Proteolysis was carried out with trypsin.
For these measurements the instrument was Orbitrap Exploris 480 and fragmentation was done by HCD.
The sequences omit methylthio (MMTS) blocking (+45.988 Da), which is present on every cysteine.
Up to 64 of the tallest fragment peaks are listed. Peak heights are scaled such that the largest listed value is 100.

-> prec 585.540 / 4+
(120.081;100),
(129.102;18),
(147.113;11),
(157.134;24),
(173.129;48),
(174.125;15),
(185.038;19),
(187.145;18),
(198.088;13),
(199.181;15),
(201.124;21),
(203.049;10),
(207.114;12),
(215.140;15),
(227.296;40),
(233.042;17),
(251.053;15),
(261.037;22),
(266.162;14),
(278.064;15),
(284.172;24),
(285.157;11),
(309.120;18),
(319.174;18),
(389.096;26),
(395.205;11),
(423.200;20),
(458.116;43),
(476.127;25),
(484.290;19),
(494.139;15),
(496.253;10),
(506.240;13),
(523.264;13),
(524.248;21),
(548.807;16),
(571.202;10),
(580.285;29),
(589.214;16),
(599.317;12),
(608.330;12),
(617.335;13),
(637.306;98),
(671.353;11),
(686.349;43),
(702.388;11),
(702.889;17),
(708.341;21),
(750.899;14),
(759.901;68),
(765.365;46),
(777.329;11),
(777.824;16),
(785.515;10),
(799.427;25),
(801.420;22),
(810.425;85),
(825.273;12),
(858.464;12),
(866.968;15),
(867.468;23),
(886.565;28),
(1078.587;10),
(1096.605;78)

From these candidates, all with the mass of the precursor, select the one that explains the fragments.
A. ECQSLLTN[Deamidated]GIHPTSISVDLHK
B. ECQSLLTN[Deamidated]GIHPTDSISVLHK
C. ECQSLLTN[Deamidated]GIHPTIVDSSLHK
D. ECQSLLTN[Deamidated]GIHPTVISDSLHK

Candidate D.

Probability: 98%
Fragment annotation:
129.102: y1-H2O
147.113: y1
251.053: a2
261.037: b2-H2O
266.162: y2-H2O
284.172: y2
389.096: b3-H2O
423.200: int(N[Deamidated]GIH)
476.127: b4-H2O
484.290: y4
494.139: b4
548.807: y10++
589.214: b5-H2O
599.317: y5
608.330: y11-H2O++
617.335: y11++
686.349: y6
702.388: y13++
702.889: y13++ 13C
750.899: y14-H2O++
759.901: y14++
799.427: y7
801.420: y15-H2O++
810.425: y15++
866.968: y16++
867.468: y16++ 13C
1078.587: y10-H2O
1096.605: y10